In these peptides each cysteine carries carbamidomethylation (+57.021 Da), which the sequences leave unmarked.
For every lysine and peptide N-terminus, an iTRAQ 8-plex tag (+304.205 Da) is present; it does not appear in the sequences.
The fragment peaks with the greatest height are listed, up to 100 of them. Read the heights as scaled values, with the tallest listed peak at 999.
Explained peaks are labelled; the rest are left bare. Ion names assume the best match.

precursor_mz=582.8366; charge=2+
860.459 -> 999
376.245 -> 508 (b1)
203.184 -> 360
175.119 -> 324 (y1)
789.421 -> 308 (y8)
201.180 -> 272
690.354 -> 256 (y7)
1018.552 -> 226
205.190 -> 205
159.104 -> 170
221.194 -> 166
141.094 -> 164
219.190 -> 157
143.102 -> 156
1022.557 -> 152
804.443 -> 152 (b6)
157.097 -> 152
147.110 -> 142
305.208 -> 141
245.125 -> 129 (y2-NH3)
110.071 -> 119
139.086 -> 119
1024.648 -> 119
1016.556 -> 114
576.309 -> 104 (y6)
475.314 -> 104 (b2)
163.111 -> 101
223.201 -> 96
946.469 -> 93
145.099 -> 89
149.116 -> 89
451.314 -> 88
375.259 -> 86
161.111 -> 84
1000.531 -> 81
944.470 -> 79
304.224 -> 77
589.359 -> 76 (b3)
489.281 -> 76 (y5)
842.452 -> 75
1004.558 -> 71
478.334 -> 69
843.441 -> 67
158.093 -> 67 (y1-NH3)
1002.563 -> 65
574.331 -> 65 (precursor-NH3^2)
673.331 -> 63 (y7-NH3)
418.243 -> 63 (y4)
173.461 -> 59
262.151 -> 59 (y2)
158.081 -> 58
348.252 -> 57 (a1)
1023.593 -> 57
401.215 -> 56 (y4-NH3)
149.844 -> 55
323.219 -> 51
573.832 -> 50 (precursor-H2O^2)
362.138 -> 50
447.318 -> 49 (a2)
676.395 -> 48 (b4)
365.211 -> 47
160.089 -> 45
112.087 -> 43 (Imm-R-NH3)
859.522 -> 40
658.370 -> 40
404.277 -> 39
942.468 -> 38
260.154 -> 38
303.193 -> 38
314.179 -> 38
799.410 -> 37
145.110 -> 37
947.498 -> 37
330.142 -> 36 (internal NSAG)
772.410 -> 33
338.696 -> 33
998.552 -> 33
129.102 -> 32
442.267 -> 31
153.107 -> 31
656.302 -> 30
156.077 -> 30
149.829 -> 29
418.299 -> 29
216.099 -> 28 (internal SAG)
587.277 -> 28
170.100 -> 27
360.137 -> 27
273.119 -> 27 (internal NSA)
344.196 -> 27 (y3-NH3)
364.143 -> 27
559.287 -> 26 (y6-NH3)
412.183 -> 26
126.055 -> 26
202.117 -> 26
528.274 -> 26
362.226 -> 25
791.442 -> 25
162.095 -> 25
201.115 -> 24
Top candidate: AVNSAGVSR (prob. 99%)
PTMs: only the fixed ones | Elemental formula: C41[13C]7H85N16[15N]O16 | Calculated monoisotopic mass: 1163.6565 Da | Matched intensity: 30% | Cleavages seen: 8 of 8 | Neutral mass: 1163.659 Da

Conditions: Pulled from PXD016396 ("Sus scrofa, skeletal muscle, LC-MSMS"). The origin of the sample is Sus scrofa domesticus. Muscle lysed in SDS/urea buffer with PMSF, reduced with TCEP, alkylated with iodoacetamide, trypsin digested, iTRAQ 8-plex labelled, pooled and fractionated; nano-LC-MS/MS on an Orbitrap instrument. The sample: run type: fraction series; strain: Duroc x Landrace x Large White crossbred; material: longissimus dorsi skeletal muscle; multiplexed diets: control (1.31% lysine), lysine deficiency (0.83% lysine), lysine rescue, pooled reference; fraction: 14. The proteins underwent trypsin digestion. Which instrument and fragmentation? Orbitrap Fusion and HCD.